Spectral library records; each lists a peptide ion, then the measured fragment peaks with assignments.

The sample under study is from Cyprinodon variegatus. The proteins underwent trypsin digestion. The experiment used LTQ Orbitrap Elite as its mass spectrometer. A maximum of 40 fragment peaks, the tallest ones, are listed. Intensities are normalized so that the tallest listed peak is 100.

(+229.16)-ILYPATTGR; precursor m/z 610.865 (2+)
136.076	8	immonium Y
158.093	8	y1-NH3
169.097	8	?
173.150	7	?
175.119	18	y1
186.153	9	?
188.160	5	?
215.114	6	y2-NH3
230.170	93	whole tag
232.140	5	y2
251.248	79	?
252.134	6	int PAT-H2O
253.242	100	?
255.248	96	?
255.261	43	?
257.255	55	?
257.268	40	?
259.262	26	?
261.268	25	?
270.145	6	int PAT
287.192	5	?
315.259	20	a1
343.254	32	b1
375.269	5	?
376.276	11	?
429.088	6	?
456.339	29	b2
542.294	5	?
585.299	15	y6-NH3
602.325	22	y6
619.401	41	b3
765.390	12	y7
878.474	13	y8
879.467	6	?
991.552	9	?
1048.579	8	?
1063.587	24	?
1065.600	44	?
1219.792	15	?
1220.709	15	?
P(correct): 95%

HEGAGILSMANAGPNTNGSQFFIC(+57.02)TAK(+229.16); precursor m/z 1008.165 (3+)
110.071	26	immonium H
120.081	20	immonium F
212.103	14	int PN
216.098	10	int NT
230.170	28	whole tag
239.114	16	a2
251.248	31	?
255.249	48	?
255.261	61	?
257.255	11	?
257.268	22	?
259.274	12	?
267.109	31	b2
269.125	9	int GPN
295.142	15	int FF
313.150	14	int PNT
324.131	8	b3
367.172	9	a4
376.276	46	y1
395.167	12	b4
429.089	9	?
447.313	44	y2
452.189	29	b5
537.278	38	a6
548.361	45	y3
565.272	44	b6
650.361	11	a7
678.357	26	b7
708.391	100	y4
747.380	24	b8-H2O
765.390	15	b8
821.475	47	y5
878.419	9	b9-H2O
896.428	14	b9
967.467	16	b10
968.545	32	y6
1081.509	18	b11
1115.612	24	y7
1152.550	24	b12
1209.572	21	b13
P(correct): 99%